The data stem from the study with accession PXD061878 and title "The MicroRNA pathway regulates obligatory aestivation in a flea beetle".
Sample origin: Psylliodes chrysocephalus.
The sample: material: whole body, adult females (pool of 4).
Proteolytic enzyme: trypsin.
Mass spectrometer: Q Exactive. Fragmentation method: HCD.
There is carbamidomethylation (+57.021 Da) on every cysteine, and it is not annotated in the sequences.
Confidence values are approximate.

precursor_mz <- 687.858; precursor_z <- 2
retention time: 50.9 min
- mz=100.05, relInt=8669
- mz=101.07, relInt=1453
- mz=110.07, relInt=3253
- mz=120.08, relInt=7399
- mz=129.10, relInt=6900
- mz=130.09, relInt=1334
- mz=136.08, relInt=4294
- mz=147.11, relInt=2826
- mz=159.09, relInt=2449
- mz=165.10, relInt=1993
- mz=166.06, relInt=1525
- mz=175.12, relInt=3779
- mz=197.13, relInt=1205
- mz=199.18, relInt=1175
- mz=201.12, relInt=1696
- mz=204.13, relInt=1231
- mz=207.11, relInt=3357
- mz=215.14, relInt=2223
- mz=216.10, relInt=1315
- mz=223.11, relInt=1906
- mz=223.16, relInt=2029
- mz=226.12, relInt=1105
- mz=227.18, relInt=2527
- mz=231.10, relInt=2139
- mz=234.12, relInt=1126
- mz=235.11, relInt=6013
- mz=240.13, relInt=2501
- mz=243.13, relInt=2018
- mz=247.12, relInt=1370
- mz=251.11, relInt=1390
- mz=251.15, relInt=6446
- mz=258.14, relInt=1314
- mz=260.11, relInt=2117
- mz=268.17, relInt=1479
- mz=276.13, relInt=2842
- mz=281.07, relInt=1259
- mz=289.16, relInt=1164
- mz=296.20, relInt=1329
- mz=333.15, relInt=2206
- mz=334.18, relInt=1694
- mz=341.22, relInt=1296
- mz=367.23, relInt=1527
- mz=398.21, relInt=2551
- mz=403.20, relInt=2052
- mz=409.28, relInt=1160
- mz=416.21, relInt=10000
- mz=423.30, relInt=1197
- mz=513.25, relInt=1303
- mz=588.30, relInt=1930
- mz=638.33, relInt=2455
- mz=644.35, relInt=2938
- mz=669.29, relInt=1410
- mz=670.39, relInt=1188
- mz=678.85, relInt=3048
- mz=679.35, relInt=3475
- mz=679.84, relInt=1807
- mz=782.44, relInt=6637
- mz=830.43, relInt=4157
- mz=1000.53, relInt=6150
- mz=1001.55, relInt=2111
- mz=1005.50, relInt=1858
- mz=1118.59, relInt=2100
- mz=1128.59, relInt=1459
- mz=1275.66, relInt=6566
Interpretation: AYVCVPLGVPN[+0.9840]GK
Est. probability: 98%
Modified residues: deamidation on N11 | Formula: C62H99N15O18S | Matched intensity: 31% | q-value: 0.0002 | Precursor neutral mass: 1373.701 Da
Fragment annotation: 129.10 y1-H2O; 130.09 y1-NH3; 136.08 Imm-Y; 147.11 y1; 204.13 y2; 207.11 a2; 235.11 b2; 268.17 int PLG; 334.18 b3; 367.23 int VPLG; 416.21 y4; 678.85 p-H2O^2+; 679.35 p-NH3^2+; 782.44 y8